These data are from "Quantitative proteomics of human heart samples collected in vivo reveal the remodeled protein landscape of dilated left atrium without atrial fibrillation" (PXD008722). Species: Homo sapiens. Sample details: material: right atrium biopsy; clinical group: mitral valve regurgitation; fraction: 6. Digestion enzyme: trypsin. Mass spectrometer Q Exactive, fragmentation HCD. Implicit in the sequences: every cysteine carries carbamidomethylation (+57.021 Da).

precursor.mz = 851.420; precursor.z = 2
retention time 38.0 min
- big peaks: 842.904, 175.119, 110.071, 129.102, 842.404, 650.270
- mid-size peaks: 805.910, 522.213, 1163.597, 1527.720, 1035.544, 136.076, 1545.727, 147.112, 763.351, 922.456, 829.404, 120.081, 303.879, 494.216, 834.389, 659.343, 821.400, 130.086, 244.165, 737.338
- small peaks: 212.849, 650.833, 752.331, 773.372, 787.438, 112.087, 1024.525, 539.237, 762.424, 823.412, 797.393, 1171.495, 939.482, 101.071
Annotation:
m/z 175.12: y1 +R
m/z 939.48: y7
m/z 659.34: y10 2+ +HQL
m/z 522.21: b4
m/z 650.27: b5 +Q
m/z 763.35: b6 +L
m/z 1171.50: b9 +CFT
m/z 1527.72: b12 +SLR
m/z 762.42: y6-NH3
m/z 922.46: y7-NH3
m/z 1035.54: y8-NH3
m/z 1163.60: y9-NH3
m/z 650.83: y10-NH3 2+
m/z 494.22: a4
m/z 842.40: p-H2O 2+
m/z 842.90: p-NH3 2+
m/z 539.24: int(CIHQ)
m/z 101.07: imm Q
m/z 110.07: imm H
m/z 112.09: imm R-NH3
m/z 120.08: imm F
Peptide: [Gln->pyro-Glu]-QCIHQLCFTSLRR
Match confidence: very strong, 99%
Modifications: cyclisation to pyroglutamate on the N-terminus | Chemical formula: C72H116N24O20S2 | Cleavages seen: 6 of 12 | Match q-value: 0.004 | Protein match: Microfibrillar-associated protein 5 (MFAP5, Q13361) | Residues: 103-115 | Organism: Homo sapiens | Order not fixed by the main ion series: Q1-I3, C7-T9, S10-R12